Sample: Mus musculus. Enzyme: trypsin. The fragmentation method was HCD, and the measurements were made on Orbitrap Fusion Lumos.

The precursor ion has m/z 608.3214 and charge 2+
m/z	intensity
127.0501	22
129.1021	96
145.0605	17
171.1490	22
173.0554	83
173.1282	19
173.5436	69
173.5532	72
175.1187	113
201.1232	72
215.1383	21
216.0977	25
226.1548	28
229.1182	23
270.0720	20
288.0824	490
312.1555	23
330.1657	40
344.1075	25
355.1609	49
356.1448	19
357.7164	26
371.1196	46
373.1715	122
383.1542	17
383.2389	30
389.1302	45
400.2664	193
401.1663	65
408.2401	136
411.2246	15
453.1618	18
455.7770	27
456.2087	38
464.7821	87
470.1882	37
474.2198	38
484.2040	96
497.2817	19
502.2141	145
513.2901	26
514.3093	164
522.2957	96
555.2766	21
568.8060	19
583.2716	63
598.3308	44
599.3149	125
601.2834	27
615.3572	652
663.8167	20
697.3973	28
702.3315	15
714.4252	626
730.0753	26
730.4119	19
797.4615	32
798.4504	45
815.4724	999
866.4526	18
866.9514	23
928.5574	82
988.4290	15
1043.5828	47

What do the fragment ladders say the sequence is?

The precursor at m/z 608.3214, charge 2+, has a neutral mass of 1214.628 Da.

y series, reading in from the C-terminus, initial value water plus a proton (19.018):
y1 175.1187: +156.1009 = R
y3 400.2664: +225.1477 = a mass that would fit K + P
y4 514.3093: +114.0429 = N
y5 615.3572: +101.0479 = T
y6 714.4252: +99.0680 = V
y7 815.4724: +101.0472 = T
y8 928.5574: +113.0850 = L/I
y9 1043.5828: +115.0254 = D
Last y ion to whole peptide (MH+): 172.05 = a mass that would fit D + G

From the N-terminus, the b series, with one proton (1.007) as its origin:
b2 173.0554: +172.0481 = a mass that would fit D + G
b3 288.0824: +115.0270 = D
b4 401.1663: +113.0839 = L/I
b5 502.2141: +101.0478 = T
b6 601.2834: +99.0693 = V
b7 702.3315: +101.0481 = T

That gives [172.0481 Da]DLTVTN[225.1477 Da]R; these steps do not settle the rest. L is written for L/I.

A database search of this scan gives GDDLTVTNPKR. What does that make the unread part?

The gap of 172.0481 is GD, calculated 172.048.
The gap of 225.1477 is PK, calculated 225.148.
Peptide mass: 1214.626 Da (calculated).

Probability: 99%
Peak assignments: 175.12 -> y1 | 400.27 -> y3 | 514.31 -> y4 | 615.36 -> y5 | 714.43 -> y6 | 357.72 -> y6++ | 815.47 -> y7 | 408.24 -> y7++ | 928.56 -> y8 | 464.78 -> y8++ | 1043.58 -> y9 | 522.30 -> y9++ | 173.06 -> b2 | 288.08 -> b3 | 401.17 -> b4 | 502.21 -> b5 | 601.28 -> b6 | 702.33 -> b7 | 383.24 -> y3-NH3 | 497.28 -> y4-NH3 | 598.33 -> y5-NH3 | 697.40 -> y6-NH3 | 797.46 -> y7-H2O | 798.45 -> y7-NH3 | 455.78 -> y8-H2O++ | 513.29 -> y9-H2O++ | 270.07 -> b3-H2O | 383.15 -> b4-H2O | 484.20 -> b5-H2O | 583.27 -> b6-H2O | 145.06 -> a2 | 373.17 -> a4 | 474.22 -> a5 | 599.31 -> p-H2O++ | 173.13 -> internal-TV-CO | 201.12 -> internal-TV | 215.14 -> internal-LT | 216.10 -> internal-TN | 226.15 -> internal-PK | 229.12 -> internal-DL | 312.16 -> internal-DLT-H2O | 330.17 -> internal-DLT